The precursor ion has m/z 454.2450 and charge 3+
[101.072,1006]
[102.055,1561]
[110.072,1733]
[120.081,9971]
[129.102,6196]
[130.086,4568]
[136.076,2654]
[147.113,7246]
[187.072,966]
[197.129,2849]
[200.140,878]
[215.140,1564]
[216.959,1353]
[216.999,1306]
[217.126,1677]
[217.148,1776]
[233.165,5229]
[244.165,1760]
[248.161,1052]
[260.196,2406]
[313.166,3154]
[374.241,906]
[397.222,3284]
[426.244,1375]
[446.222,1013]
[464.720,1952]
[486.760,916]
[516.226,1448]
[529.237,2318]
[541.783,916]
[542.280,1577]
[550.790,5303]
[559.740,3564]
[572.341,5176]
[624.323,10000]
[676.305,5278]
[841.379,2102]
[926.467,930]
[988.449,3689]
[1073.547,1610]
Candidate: IFQERDPTNIK
Certainty: confident, 99%
Other contenders: none found
Modified residues: none | Formula: C60H97N17O19 | Calculated monoisotopic mass: 1359.7147 Da | Precursor mass error: -1.1 ppm | Share of listed intensity explained: 57% | Cleavages seen: 7 of 10 | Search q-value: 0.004 | Measured neutral mass: 1359.713 Da | Specificity: one end was not made by the enzyme
Labelled peaks: 147.113 = y1 | 260.196 = y2 | 374.241 = y3 | 572.341 = y5 | 486.760 = y8++ | 550.790 = y9++ | 624.323 = y10++ | 129.102 = y1-H2O | 130.086 = y1-NH3 | 541.783 = y9-H2O++ | 542.280 = y9-NH3++ | 233.165 = a2 | 529.237 = int. QERD | 101.072 = immonium Q | 102.055 = immonium E | 120.081 = immonium F

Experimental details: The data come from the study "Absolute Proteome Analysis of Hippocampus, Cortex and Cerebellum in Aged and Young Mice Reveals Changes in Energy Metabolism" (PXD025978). Sampled organism(s): Mus musculus. Sample details: strain: C57BL/10J; extract: SDS lysate, MED FASP LysC and trypsin digest. Proteolysis: trypsin. Fragmentation by HCD; spectra measured on Q Exactive HF.